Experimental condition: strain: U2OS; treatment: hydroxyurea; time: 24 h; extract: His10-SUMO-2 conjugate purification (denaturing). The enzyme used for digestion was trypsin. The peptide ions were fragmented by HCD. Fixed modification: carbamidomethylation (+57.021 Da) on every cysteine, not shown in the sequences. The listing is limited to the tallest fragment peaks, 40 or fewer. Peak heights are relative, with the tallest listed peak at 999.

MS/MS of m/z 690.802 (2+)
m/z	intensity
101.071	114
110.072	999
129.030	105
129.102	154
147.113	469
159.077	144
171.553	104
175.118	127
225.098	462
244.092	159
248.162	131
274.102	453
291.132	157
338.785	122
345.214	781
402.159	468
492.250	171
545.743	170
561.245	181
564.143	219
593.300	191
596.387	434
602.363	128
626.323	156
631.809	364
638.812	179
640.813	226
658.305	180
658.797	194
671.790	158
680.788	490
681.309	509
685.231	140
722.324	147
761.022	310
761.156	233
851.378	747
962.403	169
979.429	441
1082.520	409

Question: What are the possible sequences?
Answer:
1. TGDQQEETM(ox)PTK (prob. 99%)

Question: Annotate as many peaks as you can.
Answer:
147.113 y1
248.162 y2
345.214 y3
492.250 y4
593.300 y5
851.378 y7
979.429 y8
159.077 b2
274.102 b3
402.159 b4
129.102 y1-H2O
962.403 y8-NH3
545.743 y9-NH3 2+
101.071 Imm-Q

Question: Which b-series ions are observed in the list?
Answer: b2, b3 and b4.

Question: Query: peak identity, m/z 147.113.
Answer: m/z 147.113 corresponds to y1, i.e. the last residue (K), charge 1+.

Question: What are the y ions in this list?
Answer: y1, y2, y3, y4, y5, y7 and y8.

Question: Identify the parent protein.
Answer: Mitotic checkpoint serine/threonine-protein kinase BUB1 beta (BUB1B, O60566), residues 464 to 475.